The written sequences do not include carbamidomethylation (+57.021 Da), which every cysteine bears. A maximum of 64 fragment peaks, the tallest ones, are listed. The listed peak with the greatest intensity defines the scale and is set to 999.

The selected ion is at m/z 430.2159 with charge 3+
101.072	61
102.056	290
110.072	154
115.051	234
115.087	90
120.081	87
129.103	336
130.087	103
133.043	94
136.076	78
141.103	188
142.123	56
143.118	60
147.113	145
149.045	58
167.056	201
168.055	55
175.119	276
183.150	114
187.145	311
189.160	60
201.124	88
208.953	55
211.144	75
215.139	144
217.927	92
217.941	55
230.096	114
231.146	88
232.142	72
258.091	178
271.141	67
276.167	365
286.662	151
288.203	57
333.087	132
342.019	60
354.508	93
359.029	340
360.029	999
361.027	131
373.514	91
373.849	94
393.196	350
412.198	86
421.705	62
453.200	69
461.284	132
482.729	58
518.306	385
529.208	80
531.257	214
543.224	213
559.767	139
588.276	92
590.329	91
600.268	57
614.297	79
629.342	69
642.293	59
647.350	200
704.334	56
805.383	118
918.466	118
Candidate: LPCGDVEK(gg)TR
Confidence: 0.99
Modifications: a diglycine remnant of ubiquitin on K8; Calculated mass: 1287.6241 Da; Explained intensity: 28%; Backbone bonds with an ion: 8 of 9; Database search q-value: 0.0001; Neutral mass: 1287.626 Da; Order taken from the database: G4-D5
Marked peaks: 102.056 (imm(E)), 133.043 (imm(C(cam))), 175.119 (y1), 183.150 (a2), 211.144 (b2), 276.167 (y2), 333.087 (int CGD), 518.306 (y3), 529.208 (int PCGDV), 543.224 (b5), 588.276 (y9++), 614.297 (a6), 629.342 (y4-H2O), 642.293 (b6), 647.350 (y4), 918.466 (y7)

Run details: The biological source of the sample is Homo sapiens. Sample conditions: strain: U2OS; material: cells; treatment: MG132 (proteasome inhibitor); dose: 10 µM; time: 4 h; medium: DMEM with 10% fetal bovine serum; extract: diGly (K-ε-GG) antibody enrichment; fraction: pool P1. The sample was digested using trypsin. Fragmentation by HCD; spectra measured on Q Exactive.